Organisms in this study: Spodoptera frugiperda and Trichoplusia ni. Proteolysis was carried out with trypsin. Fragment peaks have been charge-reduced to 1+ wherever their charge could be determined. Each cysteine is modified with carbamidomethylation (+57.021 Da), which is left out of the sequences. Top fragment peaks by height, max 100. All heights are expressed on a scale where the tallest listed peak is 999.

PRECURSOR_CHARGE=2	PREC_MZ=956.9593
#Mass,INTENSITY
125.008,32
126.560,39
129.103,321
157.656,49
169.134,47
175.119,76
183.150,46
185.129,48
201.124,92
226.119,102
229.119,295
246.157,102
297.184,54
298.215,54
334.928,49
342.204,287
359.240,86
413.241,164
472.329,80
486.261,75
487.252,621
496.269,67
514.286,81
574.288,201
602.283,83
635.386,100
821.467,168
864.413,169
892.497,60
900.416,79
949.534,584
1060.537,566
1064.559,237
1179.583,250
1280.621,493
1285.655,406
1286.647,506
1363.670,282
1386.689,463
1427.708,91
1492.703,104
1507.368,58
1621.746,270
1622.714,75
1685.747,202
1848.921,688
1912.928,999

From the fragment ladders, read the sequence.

Precursor: m/z 956.9593; charge: 2+; neutral mass: 1911.904 Da.

y series, C-terminal end first, starting from the mass of water plus a proton (19.018):
y1 175.119: +156.101 = R
y2 246.157: +71.038 = A
y3 359.240: +113.083 = L/I
y4 472.329: +113.089 = L/I
y5 635.386: +163.057 = Y
y6 821.467: +186.081 = W
y7 892.497: +71.030 = A
y8 949.534: +57.037 = G
y9 1064.559: +115.025 = D
y10 1179.583: +115.024 = D
y11 1280.621: +101.038 = T
y(n) 1685.747: +405.126 = an unread stretch
Step from the last y ion to MH+: 227.16 = perhaps K + V (order unknown)

Combined: [gap 227.16][gap 405.126]TDDGAWYLLAR. These steps give only the mass of each gap. Read L as L or I.

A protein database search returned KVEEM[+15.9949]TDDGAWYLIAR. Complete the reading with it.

Gap 227.16 -> KV (227.163)
Gap 405.126 -> EEM[+15.9949] (405.121)
The peptide's calculated mass is 1911.904 Da.

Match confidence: very strong, 99%
Peak assignments: precursor = 1912.928 | y8 = 949.534 | y11 = 1280.621 | y12-CH4SO = 1363.670 | y14-CH4SO = 1621.746 | y10 = 1179.583 | y9 = 1064.559 | y14 = 1685.747 | y6 = 821.467 | y13-CH4SO = 1492.703 | y2 = 246.157 | y5 = 635.386 | y3 = 359.240 | y4 = 472.329 | y1 = 175.119 | b4 = 486.261 | y7 = 892.497 | internal LIA = 298.215